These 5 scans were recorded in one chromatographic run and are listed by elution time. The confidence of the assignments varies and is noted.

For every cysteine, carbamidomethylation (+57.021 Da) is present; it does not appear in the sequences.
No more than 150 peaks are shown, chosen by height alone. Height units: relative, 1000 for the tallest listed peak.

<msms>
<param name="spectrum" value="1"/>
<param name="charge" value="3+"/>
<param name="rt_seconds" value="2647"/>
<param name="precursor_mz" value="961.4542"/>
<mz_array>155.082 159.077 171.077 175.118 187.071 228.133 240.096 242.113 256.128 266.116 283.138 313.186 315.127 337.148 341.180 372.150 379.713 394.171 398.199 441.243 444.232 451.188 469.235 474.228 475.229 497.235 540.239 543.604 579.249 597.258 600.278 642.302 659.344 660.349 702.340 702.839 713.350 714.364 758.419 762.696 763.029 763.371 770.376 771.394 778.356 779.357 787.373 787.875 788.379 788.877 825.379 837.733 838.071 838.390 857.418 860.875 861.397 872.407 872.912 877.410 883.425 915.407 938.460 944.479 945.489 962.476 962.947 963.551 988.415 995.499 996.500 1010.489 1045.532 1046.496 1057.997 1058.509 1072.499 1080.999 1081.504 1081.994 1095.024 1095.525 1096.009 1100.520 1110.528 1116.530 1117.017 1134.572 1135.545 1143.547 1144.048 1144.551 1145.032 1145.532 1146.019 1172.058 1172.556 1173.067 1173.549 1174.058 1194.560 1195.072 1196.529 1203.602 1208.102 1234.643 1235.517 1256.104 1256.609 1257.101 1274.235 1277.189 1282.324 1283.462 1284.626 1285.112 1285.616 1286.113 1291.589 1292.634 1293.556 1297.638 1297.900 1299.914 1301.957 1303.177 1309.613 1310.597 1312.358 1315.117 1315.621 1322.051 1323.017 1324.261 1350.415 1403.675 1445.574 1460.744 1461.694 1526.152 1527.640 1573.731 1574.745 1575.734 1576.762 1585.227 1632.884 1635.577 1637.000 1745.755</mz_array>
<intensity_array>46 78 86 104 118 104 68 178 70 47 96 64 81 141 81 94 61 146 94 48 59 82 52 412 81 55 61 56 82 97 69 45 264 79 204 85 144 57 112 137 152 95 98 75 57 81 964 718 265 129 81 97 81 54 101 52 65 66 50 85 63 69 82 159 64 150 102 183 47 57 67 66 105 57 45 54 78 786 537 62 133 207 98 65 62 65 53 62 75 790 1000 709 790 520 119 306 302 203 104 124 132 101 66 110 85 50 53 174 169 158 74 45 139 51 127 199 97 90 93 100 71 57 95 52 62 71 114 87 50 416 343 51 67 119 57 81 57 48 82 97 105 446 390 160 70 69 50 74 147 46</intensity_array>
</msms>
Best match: GEQGPAGPP[Oxidation]GFQGLP[Oxidation]GP[Oxidation]SGTTGEVGKP[Oxidation]GER (0.45); else none of these (0.55)
Explained peaks: y1 (175.118) | y4 (474.228) | y6 (659.344) | y7 (758.419) | y7++ (379.713) | y8++ (444.232) | y9 (944.479) | y10 (1045.532) | y12 (1203.602) | y14 (1403.675) | y14++ (702.340) | y16 (1573.731) | y16++ (787.373) | y22++ (1095.024) | y23++ (1143.547) | y24++ (1172.058) | y26++ (1256.104) | y27++ (1284.626) | b2 (187.071) | b3 (315.127) | b4 (372.150) | b6 (540.239) | b7 (597.258) | b13 (1196.529) | b14 (1309.613) | b5-H2O (451.188) | b7-H2O (579.249) | b14-H2O (1291.589) | a2 (159.077) | internal-GP (155.082) | internal-P[Oxidation]G (171.077) | internal-QGP (283.138) | internal-GLP[Oxidation]G (341.180) | internal-PP[Oxidation]GFQG (600.278) | y4 M+1 (475.229) | y6 M+1 (660.349) | y14++ M+1 (702.839) | y16++ M+1 (787.875) | y16++ M+2 (788.379) | y16++ M+3 (788.877) | y9 M+1 (945.489) | y22++ M+1 (1095.525) | y23++ M+1 (1144.048) | y23++ M+2 (1144.551) | y24++ M+1 (1172.556) | y24++ M+2 (1173.067) | y26++ M+1 (1256.609) | y26++ M+2 (1257.101) | y16 M+1 (1574.745)

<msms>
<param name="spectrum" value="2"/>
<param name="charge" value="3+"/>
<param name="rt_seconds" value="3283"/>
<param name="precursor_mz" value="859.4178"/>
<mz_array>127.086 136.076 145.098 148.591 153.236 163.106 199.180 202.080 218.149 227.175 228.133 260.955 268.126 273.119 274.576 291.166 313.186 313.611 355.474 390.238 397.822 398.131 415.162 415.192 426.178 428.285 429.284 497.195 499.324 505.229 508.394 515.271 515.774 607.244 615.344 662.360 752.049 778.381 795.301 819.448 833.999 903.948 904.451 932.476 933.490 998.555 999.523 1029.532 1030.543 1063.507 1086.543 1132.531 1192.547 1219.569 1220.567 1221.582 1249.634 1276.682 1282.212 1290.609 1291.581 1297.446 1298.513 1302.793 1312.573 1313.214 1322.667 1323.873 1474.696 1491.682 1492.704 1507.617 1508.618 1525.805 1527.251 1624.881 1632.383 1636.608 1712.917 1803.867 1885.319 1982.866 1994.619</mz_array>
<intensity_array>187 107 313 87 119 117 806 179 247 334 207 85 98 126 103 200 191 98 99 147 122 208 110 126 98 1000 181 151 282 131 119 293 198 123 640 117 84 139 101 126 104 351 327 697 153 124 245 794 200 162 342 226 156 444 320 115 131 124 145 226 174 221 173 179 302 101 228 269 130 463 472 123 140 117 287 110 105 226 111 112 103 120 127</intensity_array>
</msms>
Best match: not identified

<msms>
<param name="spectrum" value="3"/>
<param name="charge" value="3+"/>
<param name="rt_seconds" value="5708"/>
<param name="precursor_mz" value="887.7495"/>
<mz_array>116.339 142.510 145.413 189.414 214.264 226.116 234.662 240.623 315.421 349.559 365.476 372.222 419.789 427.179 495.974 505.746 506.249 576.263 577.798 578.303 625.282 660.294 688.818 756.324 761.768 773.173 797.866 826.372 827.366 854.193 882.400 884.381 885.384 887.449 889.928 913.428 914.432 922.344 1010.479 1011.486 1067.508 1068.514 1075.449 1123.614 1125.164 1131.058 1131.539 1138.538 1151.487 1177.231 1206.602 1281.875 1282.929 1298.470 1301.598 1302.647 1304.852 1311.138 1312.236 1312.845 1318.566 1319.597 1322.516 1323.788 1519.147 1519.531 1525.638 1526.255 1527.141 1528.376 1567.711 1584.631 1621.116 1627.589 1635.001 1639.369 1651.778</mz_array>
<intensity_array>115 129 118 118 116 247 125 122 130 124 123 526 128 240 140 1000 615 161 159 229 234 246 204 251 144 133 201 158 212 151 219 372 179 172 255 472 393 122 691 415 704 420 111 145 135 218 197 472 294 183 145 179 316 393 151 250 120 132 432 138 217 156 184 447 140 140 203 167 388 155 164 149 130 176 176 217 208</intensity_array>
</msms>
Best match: GAP[Oxidation]GDRGEAGPP[Oxidation]GPAGFAGPP[Oxidation]GADGQPGAK (0.35); else none of these (0.65)
Explained peaks: y4 (372.222) | y10 (913.428) | y11 (1010.479) | y11++ (505.746) | y12 (1067.508) | y13 (1138.538) | b8 (756.324) | b9 (827.366) | b10 (884.381) | b13 (1151.487) | b13++ (576.263) | b15 (1319.597) | b15++ (660.294) | b16++ (688.818) | b18++ (797.866) | b19 (1651.778) | b19++ (826.372) | b15-H2O (1301.598) | internal-AGP (226.116) | y11++ M+1 (506.249) | b10 M+1 (885.384) | y10 M+1 (914.432) | y11 M+1 (1011.486) | y12 M+1 (1068.514)

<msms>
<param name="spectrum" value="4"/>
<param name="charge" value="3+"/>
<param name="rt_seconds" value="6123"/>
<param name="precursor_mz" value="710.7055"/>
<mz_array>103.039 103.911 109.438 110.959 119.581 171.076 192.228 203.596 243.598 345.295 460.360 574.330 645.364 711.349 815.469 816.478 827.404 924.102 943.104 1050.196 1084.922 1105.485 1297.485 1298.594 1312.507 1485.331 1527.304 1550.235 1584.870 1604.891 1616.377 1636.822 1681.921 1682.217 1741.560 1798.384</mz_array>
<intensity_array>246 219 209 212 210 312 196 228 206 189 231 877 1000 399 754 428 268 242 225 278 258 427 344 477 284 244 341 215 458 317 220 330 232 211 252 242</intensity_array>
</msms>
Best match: GPP[Oxidation]GAQGPP[Oxidation]GSP[Oxidation]GPLGIAGLTGAR (0.10); else GP[Oxidation]P[Oxidation]GAQGPP[Oxidation]GSPGPLGIAGLTGAR (0.05); else GP[Oxidation]P[Oxidation]GAQGPPGSP[Oxidation]GPLGIAGLTGAR (0.05); else GP[Oxidation]PGAQGPP[Oxidation]GSP[Oxidation]GPLGIAGLTGAR (0.05); else none of these (0.75)
Same sequence; the site is what is uncertain.
Explained peaks (best match): y6 (574.330) | y7 (645.364) | y9 (815.469) | b13 (1105.485) | b15-NH3 (1298.594) | y9 M+1 (816.478)

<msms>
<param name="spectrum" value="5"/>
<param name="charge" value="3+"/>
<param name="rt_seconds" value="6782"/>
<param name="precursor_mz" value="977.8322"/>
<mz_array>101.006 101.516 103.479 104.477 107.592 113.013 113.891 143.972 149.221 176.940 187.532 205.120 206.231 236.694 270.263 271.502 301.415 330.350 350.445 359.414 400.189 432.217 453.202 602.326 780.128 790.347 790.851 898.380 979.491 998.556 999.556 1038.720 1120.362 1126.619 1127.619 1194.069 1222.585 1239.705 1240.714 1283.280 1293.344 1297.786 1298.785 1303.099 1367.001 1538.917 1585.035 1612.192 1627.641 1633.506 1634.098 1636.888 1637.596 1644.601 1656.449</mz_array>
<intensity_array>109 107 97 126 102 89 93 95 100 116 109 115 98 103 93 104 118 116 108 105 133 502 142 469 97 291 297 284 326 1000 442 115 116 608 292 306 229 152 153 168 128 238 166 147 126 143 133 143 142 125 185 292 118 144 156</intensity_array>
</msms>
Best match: GPSGEP[Oxidation]GTAGAP[Oxidation]GTAGPQGLLGAP[Oxidation]GILGLP[Oxidation]GSR (0.35); else none of these (0.65)
Explained peaks: y4 (432.217) | y6 (602.326) | y10 (998.556) | y12 (1126.619) | y13 (1239.705) | b11 (898.380) | y10 M+1 (999.556) | y12 M+1 (1127.619) | y13 M+1 (1240.714)

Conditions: The protease used was trypsin. Source instrument: LTQ Orbitrap Velos.